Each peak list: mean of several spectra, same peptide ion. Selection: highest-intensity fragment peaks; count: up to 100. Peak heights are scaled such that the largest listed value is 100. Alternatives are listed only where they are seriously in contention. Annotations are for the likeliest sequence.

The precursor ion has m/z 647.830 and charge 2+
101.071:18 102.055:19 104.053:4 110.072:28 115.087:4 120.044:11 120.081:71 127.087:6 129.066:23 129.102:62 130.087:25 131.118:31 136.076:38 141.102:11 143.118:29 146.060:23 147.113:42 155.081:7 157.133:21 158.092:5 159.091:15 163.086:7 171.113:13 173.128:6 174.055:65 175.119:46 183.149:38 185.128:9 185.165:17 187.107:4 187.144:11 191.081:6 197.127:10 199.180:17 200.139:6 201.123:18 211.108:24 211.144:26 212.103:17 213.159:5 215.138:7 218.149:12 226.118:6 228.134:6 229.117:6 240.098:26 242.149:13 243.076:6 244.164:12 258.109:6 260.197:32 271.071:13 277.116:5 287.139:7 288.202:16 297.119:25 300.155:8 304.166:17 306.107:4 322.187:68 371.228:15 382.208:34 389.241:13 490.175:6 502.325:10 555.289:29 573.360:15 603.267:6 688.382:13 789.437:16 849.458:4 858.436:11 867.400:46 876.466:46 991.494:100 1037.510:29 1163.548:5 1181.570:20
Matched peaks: 147.113: y1+, 260.197: y2+, 389.241: y3+, 502.325: y4+, 573.360: y5+, 688.382: y6+, 789.437: y7+, 876.466: y8+, 991.494: y9+, 1181.570: y10+, 304.166: b2+, 129.102: y1-H2O+, 130.087: y1-NH3+, 371.228: y3-H2O+, 1163.548: y10-H2O+, 300.155: internal DAL, 102.055: imm E, 159.091: imm W
Top candidate: IW[Trp->Kynurenin]DSTDALELK, 99%
Mods: oxidation to kynurenine on W2
Elemental formula: C57H91N13O21
Calculated monoisotopic mass: 1293.6452 Da
Cleavages seen: 10 of 10
From protein: Dihydrolipoyl dehydrogenase (lpdA, P0A9P0)
Location: 162-172
Protein's organism: Escherichia coli
Stretches of unproven order: none

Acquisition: Species sampled: Escherichia coli. The fragmentation method was HCD.